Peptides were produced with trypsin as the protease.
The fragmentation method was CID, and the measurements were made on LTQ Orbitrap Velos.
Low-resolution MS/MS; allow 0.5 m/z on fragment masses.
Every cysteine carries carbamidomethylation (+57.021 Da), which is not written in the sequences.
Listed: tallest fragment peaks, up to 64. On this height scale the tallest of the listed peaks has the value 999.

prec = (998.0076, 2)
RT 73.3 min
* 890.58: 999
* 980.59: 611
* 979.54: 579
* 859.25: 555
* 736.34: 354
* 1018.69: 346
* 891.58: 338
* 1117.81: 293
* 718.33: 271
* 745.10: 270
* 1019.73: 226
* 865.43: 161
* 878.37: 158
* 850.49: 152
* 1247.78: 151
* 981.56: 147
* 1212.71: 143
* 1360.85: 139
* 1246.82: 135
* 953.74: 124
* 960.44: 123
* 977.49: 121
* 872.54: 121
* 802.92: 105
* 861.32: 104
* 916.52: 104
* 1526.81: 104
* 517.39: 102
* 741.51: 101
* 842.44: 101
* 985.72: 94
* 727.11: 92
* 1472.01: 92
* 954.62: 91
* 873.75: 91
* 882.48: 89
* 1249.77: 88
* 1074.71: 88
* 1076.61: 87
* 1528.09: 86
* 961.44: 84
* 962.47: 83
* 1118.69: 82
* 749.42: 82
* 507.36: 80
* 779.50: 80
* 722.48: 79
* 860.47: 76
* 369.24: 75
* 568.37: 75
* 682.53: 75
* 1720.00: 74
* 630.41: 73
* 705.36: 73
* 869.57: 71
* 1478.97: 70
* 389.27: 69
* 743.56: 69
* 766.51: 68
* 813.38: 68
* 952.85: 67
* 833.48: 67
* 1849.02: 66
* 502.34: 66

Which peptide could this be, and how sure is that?
  YDLDQNEVKPYLQLEK (prob. 0.99)

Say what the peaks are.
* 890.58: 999 y7
* 980.59: 611 unknown
* 979.54: 579 unknown
* 859.25: 555 y14++
* 736.34: 354 unknown
* 1018.69: 346 y8
* 891.58: 338 y7 isotope
* 1117.81: 293 y9
* 718.33: 271 unknown
* 745.10: 270 y12++
* 1019.73: 226 y8 isotope
* 865.43: 161 unknown
* 878.37: 158 b7
* 850.49: 152 a7
* 1247.78: 151 unknown
* 981.56: 147 unknown
* 1212.71: 143 unknown
* 1360.85: 139 y11
* 1246.82: 135 y10
* 953.74: 124 unknown
* 960.44: 123 b8-NH3
* 977.49: 121 b8
* 872.54: 121 y7-H2O
* 802.92: 105 unknown
* 861.32: 104 b7-NH3
* 916.52: 104 unknown
* 1526.81: 104 unknown
* 517.39: 102 y4
* 741.51: 101 unknown
* 842.44: 101 unknown
* 985.72: 94 unknown
* 727.11: 92 unknown
* 1472.01: 92 unknown
* 954.62: 91 unknown
* 873.75: 91 unknown
* 882.48: 89 unknown
* 1249.77: 88 unknown
* 1074.71: 88 unknown
* 1076.61: 87 unknown
* 1528.09: 86 unknown
* 961.44: 84 b8-NH3 isotope
* 962.47: 83 unknown
* 1118.69: 82 y9 isotope
* 749.42: 82 b6
* 507.36: 80 b4
* 779.50: 80 unknown
* 722.48: 79 unknown
* 860.47: 76 unknown
* 369.24: 75 unknown
* 568.37: 75 unknown
* 682.53: 75 unknown
* 1720.00: 74 b14
* 630.41: 73 y5
* 705.36: 73 unknown
* 869.57: 71 unknown
* 1478.97: 70 b12
* 389.27: 69 y3
* 743.56: 69 unknown
* 766.51: 68 unknown
* 813.38: 68 unknown
* 952.85: 67 unknown
* 833.48: 67 unknown
* 1849.02: 66 b15
* 502.34: 66 unknown

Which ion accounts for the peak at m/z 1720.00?
Assignment for m/z 1720.00: b14, i.e. the first 14 residues (YDLDQNEVKPYLQL), charge 1+.

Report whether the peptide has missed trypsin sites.
No missed cleavages.

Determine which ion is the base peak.
For m/z 890.58, the assignment is y7: the last 7 residues (PYLQLEK), charge 1+.

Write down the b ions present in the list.
b4, b6, b7, b8, b12, b14 and b15.